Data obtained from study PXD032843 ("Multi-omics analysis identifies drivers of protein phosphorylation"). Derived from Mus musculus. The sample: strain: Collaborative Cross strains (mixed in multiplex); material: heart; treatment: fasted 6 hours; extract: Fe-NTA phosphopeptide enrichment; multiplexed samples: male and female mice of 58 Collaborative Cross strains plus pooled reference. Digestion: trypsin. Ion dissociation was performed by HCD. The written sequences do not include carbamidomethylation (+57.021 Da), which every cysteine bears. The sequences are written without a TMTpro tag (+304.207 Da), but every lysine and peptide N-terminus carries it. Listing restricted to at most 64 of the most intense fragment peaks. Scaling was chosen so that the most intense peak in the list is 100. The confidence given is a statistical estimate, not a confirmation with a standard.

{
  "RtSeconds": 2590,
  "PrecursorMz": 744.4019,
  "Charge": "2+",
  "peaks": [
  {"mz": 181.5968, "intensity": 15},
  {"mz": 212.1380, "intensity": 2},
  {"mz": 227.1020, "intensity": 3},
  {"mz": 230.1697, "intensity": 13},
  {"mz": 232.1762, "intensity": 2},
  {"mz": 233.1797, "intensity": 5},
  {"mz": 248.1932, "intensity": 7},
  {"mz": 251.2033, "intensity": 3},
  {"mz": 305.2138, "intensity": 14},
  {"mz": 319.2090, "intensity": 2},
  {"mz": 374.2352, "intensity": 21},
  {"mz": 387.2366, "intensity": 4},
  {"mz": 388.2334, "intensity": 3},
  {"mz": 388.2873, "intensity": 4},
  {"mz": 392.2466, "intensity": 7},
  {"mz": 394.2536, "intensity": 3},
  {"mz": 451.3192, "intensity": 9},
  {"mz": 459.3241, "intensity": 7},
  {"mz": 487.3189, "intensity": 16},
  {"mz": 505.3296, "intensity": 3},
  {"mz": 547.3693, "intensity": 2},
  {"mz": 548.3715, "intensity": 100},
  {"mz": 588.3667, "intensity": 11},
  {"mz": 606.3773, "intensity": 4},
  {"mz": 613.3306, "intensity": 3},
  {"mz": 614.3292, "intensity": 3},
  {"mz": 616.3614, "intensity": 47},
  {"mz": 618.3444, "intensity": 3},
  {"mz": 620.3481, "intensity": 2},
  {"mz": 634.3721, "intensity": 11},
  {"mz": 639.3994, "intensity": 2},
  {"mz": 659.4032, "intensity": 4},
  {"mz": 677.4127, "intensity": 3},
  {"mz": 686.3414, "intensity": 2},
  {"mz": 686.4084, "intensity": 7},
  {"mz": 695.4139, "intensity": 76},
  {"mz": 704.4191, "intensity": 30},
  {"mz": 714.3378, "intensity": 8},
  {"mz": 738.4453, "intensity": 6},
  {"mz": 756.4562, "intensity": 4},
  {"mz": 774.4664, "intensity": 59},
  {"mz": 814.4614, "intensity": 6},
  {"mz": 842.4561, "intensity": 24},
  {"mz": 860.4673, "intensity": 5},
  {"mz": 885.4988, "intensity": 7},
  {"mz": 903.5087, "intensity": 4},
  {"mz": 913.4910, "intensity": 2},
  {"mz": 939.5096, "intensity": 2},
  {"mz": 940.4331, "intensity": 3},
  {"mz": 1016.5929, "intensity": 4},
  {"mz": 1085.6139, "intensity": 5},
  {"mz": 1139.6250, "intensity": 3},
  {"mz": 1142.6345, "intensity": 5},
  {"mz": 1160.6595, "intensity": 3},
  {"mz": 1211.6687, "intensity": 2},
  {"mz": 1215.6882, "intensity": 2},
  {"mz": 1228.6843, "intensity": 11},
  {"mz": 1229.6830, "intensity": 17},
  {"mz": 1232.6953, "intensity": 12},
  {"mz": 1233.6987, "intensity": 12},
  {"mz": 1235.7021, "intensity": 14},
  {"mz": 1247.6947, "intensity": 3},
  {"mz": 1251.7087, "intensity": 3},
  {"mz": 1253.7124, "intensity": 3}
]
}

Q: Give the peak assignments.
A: y1 +K 451.3192, y2 +P 548.3715, y3 +E 677.4127, y4 +P 774.4664, y5 +E 903.5087, y6 +L 1016.5929, b3 +S[Phospho]LE 714.3378, b5 +PE 940.4331, y3-H2O 659.4032, y4-H2O 756.4562, y5-H2O 885.4988, b2-H3PO4 487.3189, b3-H3PO4 616.3614, b5-H3PO4 842.4561, b6-H3PO4 939.5096, a3 686.3414, parent-H3PO4++ 695.4139, internal EP 227.1020, intact tag 305.2138

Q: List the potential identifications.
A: S[Phospho]LEPEPK
Match confidence: 0.99